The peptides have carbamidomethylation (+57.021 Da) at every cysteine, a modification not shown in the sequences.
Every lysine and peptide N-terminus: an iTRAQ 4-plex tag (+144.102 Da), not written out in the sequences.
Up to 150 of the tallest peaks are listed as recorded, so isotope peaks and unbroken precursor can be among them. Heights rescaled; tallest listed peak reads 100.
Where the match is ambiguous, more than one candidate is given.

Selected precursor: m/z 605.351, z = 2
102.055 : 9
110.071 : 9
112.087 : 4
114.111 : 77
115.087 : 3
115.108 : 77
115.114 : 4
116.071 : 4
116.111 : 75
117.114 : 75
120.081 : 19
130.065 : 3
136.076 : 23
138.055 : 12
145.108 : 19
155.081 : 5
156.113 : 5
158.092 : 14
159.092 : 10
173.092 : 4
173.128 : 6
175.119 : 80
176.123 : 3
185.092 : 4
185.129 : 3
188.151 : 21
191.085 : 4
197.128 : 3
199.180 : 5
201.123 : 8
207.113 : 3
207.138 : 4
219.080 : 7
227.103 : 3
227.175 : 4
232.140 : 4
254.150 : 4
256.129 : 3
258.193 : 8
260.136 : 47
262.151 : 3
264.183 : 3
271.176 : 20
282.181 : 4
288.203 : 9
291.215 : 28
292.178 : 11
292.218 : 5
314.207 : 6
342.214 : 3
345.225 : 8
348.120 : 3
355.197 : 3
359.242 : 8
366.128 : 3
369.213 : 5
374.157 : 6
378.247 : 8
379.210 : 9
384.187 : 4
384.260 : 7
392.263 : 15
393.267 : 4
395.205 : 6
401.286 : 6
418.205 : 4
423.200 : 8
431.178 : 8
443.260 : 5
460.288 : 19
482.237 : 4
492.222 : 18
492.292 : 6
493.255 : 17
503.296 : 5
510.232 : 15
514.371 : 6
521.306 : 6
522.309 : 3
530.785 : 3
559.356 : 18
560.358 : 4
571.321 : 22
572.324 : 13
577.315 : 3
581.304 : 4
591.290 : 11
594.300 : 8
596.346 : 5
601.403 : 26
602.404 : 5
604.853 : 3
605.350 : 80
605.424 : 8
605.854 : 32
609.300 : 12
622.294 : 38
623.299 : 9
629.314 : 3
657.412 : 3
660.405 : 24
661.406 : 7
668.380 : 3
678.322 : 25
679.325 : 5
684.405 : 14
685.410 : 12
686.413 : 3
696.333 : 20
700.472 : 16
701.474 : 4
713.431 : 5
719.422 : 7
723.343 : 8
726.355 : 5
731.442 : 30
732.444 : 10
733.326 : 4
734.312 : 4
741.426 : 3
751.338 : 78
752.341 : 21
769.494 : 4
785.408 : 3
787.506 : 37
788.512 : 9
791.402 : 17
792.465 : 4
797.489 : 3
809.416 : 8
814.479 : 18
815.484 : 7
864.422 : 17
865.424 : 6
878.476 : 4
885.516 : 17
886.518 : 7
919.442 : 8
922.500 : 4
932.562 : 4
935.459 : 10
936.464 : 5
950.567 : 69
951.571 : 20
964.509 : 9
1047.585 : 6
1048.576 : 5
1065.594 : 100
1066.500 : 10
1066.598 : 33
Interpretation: DYSVSLLLR (near certain, 99%)
Mods: only the fixed ones | Calculated mass: 1208.6887 Da | Matched intensity: 50% | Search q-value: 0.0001 | Neutral mass: 1208.687 Da
Assignments: 175.119 y1, 288.203 y2, 401.286 y3, 514.371 y4, 601.403 y5, 700.472 y6, 787.506 y7, 950.567 y8, 260.136 b1, 423.200 b2, 510.232 b3, 609.300 b4, 696.333 b5, 809.416 b6, 922.500 b7, 158.092 y1-NH3, 271.176 y2-NH3, 384.260 y3-NH3, 769.494 y7-H2O, 932.562 y8-H2O, 492.222 b3-H2O, 591.290 b4-H2O, 678.322 b5-H2O, 791.402 b6-H2O, 232.140 a1, 395.205 a2, 482.237 a3, 581.304 a4, 596.346 precursor-H2O^2, 605.350 precursor^2, 314.207 int. SLL, 112.087 R-NH3 immonium, 136.076 Y immonium, 145.108 cleaved tag, 114.111 reporter, 115.108 reporter, 115.114 reporter, 116.111 reporter, 117.114 reporter, 176.123 y1 isotope, 602.404 y5 isotope, 605.854 precursor^2 isotope, 679.325 b5-H2O isotope, 701.474 y6 isotope, 788.512 y7 isotope, 951.571 y8 isotope

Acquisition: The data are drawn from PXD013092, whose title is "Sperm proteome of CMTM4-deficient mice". Organism(s): Mus musculus. The sample: material: sperm; itraq mix: Cmtm4 knockout and wild type. Proteins were subjected to digestion with trypsin. These spectra were measured on Q Exactive.